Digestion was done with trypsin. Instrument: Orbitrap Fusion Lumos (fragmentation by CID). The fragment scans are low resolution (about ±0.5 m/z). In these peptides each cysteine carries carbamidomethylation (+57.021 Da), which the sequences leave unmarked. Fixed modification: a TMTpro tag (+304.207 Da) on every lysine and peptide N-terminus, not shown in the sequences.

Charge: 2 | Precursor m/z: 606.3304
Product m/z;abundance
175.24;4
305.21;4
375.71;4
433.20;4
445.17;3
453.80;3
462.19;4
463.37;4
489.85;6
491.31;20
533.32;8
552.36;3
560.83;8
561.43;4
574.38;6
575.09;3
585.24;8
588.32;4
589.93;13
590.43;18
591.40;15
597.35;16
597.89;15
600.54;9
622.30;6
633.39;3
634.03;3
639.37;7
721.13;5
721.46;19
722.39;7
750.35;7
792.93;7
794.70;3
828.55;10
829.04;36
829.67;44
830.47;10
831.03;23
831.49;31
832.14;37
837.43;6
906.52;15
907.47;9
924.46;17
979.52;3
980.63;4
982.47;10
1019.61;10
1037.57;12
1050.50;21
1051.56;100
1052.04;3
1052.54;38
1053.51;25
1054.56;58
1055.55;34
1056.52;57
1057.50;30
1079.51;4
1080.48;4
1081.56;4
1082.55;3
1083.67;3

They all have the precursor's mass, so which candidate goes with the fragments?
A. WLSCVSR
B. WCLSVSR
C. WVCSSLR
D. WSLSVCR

(C)
The b and y ion matches total 4 for A, 5 for B, 11 for C and 5 for D.

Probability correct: 99%
What each peak is:
- y1, 175.24
- y4, 462.19
- y5, 622.30
- y6, 721.46
- b1, 491.31
- b2, 590.43
- b3, 750.35
- b4, 837.43
- b5, 924.46
- b6, 1037.57
- y4-NH3, 445.17
- b5-H2O, 906.52
- b6-H2O, 1019.61
- a1, 463.37
- precursor-H2O++, 597.35
- b5-H2O M+1, 907.47